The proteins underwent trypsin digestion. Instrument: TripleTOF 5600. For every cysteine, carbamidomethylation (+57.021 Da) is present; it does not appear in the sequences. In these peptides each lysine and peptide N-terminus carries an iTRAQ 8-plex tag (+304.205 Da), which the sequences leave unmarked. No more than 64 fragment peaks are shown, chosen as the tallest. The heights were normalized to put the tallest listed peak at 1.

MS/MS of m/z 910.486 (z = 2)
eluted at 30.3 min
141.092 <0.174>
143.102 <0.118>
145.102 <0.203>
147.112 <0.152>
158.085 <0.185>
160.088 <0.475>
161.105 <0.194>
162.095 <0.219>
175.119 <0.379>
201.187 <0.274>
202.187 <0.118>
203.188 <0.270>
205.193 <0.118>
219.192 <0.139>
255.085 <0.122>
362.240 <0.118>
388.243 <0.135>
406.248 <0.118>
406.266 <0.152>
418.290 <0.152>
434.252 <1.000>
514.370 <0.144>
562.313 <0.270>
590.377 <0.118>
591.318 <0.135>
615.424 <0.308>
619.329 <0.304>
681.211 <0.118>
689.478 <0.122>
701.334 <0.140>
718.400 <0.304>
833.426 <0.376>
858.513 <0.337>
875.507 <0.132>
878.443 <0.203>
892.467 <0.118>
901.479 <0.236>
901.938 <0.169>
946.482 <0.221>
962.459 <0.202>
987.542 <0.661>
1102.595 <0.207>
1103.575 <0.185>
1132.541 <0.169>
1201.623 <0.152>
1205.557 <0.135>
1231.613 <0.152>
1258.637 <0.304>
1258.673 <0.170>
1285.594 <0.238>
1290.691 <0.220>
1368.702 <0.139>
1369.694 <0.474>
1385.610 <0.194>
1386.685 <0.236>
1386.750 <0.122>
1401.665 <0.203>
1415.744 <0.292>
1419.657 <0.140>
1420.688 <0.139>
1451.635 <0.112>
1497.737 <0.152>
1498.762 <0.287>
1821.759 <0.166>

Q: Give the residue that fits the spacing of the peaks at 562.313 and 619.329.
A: The observed gap, 57.016, agrees with the residue mass of glycine (G), 57.021.

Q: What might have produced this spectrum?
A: EQGVDENETLLLR (prob. 99%)

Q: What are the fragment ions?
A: 175.119 y1; 406.266 a1; 434.252 b1; 514.370 y4; 562.313 b2; 615.424 y5; 619.329 b3; 718.400 b4; 833.426 b5; 858.513 y7; 901.479 precursor-H2O++; 962.459 b6; 987.542 y8; 1102.595 y9; 1201.623 y10; 1205.557 b8; 1258.673 y11; 1368.702 y12-H2O; 1369.694 y12-NH3; 1386.750 y12; 1401.665 b10-H2O

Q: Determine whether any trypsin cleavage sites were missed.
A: The peptide contains none.